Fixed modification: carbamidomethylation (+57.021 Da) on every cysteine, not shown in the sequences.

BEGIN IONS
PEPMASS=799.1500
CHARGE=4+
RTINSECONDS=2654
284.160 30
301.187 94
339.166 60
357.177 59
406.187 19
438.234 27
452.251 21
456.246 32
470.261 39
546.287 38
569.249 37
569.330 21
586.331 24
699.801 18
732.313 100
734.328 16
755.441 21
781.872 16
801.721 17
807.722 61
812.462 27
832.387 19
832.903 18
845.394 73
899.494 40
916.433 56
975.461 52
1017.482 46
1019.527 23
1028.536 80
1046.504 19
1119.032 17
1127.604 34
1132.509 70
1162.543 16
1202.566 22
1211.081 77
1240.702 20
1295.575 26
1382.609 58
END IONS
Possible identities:
- SLSSVVTVPSSSLGTQTYTCNVNHKPSNTK | 60%
Precursor neutral mass: 3192.571 Da
Marked peaks:
284.160	VPS internal
357.177	b4-H2O
456.246	b5-H2O
546.287	y5
755.441	b8-H2O
781.872	y13²⁺
807.722	y22³⁺
832.387	y14²⁺
975.461	y17²⁺
1119.032	y20²⁺
1162.543	y21²⁺
1202.566	y22-NH3²⁺
1211.081	y22²⁺

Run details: The sample was sourced from Homo sapiens. Sample details: material: serum antibodies; clinical group: pemphigus; extract: desmoglein affinity-purified (bound) fraction; method: LC-MS/MS, Q Exactive Plus. Fragmentation type: HCD.